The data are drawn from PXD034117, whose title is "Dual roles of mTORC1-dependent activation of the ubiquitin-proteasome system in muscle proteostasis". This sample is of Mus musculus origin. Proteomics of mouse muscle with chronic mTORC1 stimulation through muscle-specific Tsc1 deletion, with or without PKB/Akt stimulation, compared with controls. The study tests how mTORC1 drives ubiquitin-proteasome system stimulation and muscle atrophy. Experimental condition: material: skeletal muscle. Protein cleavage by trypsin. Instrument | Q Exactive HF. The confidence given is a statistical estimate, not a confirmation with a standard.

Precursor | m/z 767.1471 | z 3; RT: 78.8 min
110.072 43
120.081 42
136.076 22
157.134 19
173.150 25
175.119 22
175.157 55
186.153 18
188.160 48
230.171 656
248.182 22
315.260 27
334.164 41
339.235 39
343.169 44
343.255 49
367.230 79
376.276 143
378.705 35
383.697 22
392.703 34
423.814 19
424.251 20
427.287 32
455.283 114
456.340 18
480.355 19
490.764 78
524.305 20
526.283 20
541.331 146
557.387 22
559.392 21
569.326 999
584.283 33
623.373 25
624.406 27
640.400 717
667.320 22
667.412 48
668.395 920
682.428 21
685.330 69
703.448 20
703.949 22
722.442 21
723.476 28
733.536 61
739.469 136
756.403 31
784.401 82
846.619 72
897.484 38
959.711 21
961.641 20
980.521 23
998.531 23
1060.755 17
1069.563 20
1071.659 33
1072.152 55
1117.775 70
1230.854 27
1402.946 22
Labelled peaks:
immonium H 110.072
whole tag 230.171
b4-H2O++ 334.164
a1+ 339.235
b4++ 343.169
b1+ 367.230
y1+ 376.276
b5-H2O++ 383.697
b5++ 392.703
y3++ 423.814
b2+ 424.251
y4++ 480.355
b7-H2O++ 490.764
b8-H2O++ 526.283
y6++ 559.392
b3+ 584.283
b4-H2O+ 667.320
b4+ 685.330
y2+ 733.536
a5+ 756.403
b5+ 784.401
y3+ 846.619
b6+ 897.484
y4+ 959.711
b7-H2O+ 980.521
b7+ 998.531
y5+ 1060.755
b8+ 1069.563
y6+ 1117.775
y7+ 1230.854
y9+ 1402.946
Proposed sequence: (tmt)-HGC(cam)TVLTALGTILK(tmt)K(tmt)
Estimated probability: 99%
Monoisotopic mass: 2298.4066 Da; Share of listed intensity explained: 33%; From protein: Myoglobin (Mb, P04247); Location: 65-79; Species: Mus musculus; Precursor neutral mass: 2298.419 Da